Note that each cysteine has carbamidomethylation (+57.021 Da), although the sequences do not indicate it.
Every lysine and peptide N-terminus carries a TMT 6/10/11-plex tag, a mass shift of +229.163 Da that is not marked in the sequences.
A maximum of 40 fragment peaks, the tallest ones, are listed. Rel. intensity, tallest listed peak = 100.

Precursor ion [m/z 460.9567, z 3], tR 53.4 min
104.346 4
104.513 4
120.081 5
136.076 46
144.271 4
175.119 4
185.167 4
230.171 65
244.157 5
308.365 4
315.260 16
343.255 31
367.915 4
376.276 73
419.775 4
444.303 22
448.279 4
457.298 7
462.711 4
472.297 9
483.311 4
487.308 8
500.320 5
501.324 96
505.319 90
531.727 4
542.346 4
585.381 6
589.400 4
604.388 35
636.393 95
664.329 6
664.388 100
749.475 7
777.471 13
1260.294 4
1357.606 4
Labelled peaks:
- 376.276: y1+ +K
- 505.319: y2+ +E
- 604.388: y3+ +V
- 343.255: b1+ +L
- 444.303: b2+ +T
- 501.324: b3+ +G
- 664.388: b4+ +Y
- 777.471: b5+ +I
- 487.308: y2-H2O+
- 244.157: y2-H2O++
- 483.311: b3-H2O+
- 315.260: a1+
- 636.393: a4+
- 749.475: a5+
- 136.076: imm Y
- 230.171: intact tag
ID: LTGYIVEK
Confidence: 35%
Alternatives: ITGYLVEK (30%); ITGYIVEK (30%)
I/L variants: identical fragment masses.
Measured neutral mass: 1379.848 Da

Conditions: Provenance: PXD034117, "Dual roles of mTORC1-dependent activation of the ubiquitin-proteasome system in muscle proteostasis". Derived from Mus musculus. Conditions of this sample: material: skeletal muscle. Protease used: trypsin. Source instrument: Q Exactive HF.